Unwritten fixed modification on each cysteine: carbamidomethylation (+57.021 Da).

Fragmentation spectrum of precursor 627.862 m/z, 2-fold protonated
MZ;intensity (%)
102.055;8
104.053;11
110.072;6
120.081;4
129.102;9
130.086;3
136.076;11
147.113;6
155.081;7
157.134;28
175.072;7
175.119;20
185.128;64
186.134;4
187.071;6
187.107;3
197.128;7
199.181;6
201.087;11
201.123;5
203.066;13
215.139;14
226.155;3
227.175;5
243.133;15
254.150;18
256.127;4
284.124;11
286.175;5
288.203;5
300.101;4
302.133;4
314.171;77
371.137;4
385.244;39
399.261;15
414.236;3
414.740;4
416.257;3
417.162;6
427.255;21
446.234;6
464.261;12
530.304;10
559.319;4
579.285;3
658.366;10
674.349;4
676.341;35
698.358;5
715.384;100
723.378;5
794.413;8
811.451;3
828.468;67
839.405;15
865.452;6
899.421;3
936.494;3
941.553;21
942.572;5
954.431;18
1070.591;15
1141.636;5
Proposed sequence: LAEIIGQNQLR, 99%
Mods: none
Molecular formula: C54H95N17O17
Theoretical neutral mass: 1253.7092 Da
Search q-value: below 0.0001
Measured neutral mass: 1253.709 Da
Order not shown by the fragments: none
Annotation:
| m/z | ion |
|---|---|
| 102.06 | immonium E |
| 157.13 | a2 |
| 175.12 | y1 |
| 185.13 | b2 |
| 186.13 | b2 iso1 |
| 199.18 | internal-II-28 |
| 201.09 | internal-AE |
| 215.14 | internal-EI-28 |
| 227.18 | internal-II |
| 243.13 | internal-EI |
| 286.18 | a3 |
| 288.20 | y2 |
| 314.17 | b3 |
| 399.26 | a4 |
| 414.74 | y7^2 |
| 416.26 | y3 |
| 427.26 | b4 |
| 530.30 | y4 |
| 658.37 | y5 |
| 698.36 | y6-17 |
| 715.38 | y6 |
| 828.47 | y7 |
| 941.55 | y8 |
| 1070.59 | y9 |
| 1141.64 | y10 |
Apparently also in the isolation window: DSVDYPDFAAR (2+, m/z 628.28): b2 203.07, b3 302.13, b4 417.16, y4 464.26, y5 579.29, y6 676.34, y7 839.41, y8 954.43

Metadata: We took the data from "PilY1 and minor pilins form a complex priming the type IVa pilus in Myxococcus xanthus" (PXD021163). The sample derives from Myxococcus xanthus DK 1622. Experimental condition: strain: DK1622 derivative. The proteins had been digested by trypsin. Tandem mass spectra were obtained on Q Exactive.